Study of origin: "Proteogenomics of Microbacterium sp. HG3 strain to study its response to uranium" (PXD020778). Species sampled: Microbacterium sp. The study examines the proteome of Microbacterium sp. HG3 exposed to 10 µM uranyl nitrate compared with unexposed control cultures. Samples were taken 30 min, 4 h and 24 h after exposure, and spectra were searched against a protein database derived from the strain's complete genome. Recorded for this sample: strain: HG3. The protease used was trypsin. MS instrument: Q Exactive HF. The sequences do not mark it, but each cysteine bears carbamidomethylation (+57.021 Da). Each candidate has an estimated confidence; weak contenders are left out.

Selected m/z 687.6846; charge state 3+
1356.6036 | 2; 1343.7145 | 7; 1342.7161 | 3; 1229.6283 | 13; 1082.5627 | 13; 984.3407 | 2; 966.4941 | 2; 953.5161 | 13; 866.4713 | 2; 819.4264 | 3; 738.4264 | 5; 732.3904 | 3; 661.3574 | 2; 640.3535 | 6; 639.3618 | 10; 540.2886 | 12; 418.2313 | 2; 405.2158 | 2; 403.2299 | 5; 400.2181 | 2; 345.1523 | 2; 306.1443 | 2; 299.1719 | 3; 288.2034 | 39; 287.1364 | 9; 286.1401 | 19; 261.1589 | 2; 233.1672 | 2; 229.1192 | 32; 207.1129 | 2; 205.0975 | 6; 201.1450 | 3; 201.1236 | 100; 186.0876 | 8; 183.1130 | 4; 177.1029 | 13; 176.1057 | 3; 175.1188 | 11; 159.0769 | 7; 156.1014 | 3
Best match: DLGFTGQLFESQVVHDLR (99%)
Calculated monoisotopic mass: 2060.0327 Da
Precursor mass error: -0.4 ppm
Share of listed intensity explained: 87%
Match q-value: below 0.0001
Precursor neutral mass: 2060.032 Da
Order not shown by the fragments: D1-L2, F4-Q7, S11-Q12
Assigned peaks:
159.0769 → TG internal
175.1188 → y1
177.1029 → GF-CO internal
186.0876 → GQ internal
201.1236 → a2
205.0975 → GF internal
229.1192 → b2
233.1672 → LF-CO internal
261.1589 → LF internal
286.1401 → b3
287.1364 → TGQ internal
288.2034 → y2
299.1719 → GQL internal
306.1443 → GFT internal
400.2181 → TGQL internal
403.2299 → y3
540.2886 → y4
639.3618 → y5
738.4264 → y6
953.5161 → y8
1082.5627 → y9
1229.6283 → y10
1342.7161 → y11